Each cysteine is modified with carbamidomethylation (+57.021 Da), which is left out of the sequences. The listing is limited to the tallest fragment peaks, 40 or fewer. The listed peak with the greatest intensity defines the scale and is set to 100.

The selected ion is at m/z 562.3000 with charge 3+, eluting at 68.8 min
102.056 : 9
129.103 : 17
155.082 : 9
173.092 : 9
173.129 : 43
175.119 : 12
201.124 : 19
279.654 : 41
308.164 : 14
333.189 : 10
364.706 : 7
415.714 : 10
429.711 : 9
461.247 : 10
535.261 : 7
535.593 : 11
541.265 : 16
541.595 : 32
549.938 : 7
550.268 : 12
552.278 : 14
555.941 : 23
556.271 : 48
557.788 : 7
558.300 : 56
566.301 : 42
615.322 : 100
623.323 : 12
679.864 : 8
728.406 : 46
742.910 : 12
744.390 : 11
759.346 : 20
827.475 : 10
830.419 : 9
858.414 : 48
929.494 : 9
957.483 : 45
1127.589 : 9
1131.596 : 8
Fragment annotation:
102.06  Imm-E
155.08  int GP
173.09  a2
175.12  y1
279.65  y5++
308.16  y6++
333.19  y3
364.71  y7++
429.71  b8++
461.25  y4
558.30  y5
615.32  y6
728.41  y7
742.91  y14++
759.35  b7
827.48  y8
830.42  a8
858.41  b8
929.49  a9
957.48  b9
1127.59  b11
Proposed peptide: AEGDRVMVVLGPQTGR (confidence 99%)
PTMs: none
Molecular formula: C70H121N23O23S
From protein: G-patch domain and KOW motifs-containing protein (GPKOW, Q92917)
Protein positions: 417-432
Measured neutral mass: 1683.878 Da
Residues the ladder does not order: A1-E2, G3-M7, T14-G15

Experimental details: Source organism: Homo sapiens. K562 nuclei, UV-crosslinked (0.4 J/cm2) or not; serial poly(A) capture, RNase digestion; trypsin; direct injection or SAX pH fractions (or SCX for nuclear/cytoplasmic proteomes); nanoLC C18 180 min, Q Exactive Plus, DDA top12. Conditions of this sample: strain: K562; material: cytoplasmic fraction; extract: total protein; method: nanoLC-MS/MS Q Exactive Plus, data-dependent. Peptides were generated by digestion with trypsin. Fragmented by HCD.